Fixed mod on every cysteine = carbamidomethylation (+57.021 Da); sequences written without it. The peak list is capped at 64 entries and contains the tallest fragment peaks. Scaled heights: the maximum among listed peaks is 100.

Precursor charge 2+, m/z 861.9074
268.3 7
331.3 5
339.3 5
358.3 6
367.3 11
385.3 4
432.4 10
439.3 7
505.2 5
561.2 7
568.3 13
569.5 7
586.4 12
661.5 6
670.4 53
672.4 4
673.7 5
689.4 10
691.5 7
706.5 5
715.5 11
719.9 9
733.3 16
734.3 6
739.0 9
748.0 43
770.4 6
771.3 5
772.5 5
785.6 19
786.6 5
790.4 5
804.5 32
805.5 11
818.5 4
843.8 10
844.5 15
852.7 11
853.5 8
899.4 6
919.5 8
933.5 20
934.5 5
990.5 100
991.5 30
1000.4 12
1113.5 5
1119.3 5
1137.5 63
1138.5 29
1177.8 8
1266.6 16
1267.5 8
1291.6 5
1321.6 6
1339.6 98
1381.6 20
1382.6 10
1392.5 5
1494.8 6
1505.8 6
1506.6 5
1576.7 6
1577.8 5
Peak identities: none
Sequence: none found
Observed mass: 1721.800 Da

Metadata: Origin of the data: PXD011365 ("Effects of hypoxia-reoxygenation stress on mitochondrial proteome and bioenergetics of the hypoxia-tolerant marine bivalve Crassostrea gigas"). Organism: Magallana gigas. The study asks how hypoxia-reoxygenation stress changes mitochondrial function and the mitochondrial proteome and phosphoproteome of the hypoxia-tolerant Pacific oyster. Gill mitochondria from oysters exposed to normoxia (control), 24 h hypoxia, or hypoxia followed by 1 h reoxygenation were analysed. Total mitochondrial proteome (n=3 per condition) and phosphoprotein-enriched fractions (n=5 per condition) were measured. Recorded for this sample: material: gill mitochondria; extract: phosphoprotein-enriched mitochondrial proteins. Proteolysis: trypsin. Note that fragmentation was by CID. Low-resolution MS/MS; allow 0.5 m/z on fragment masses.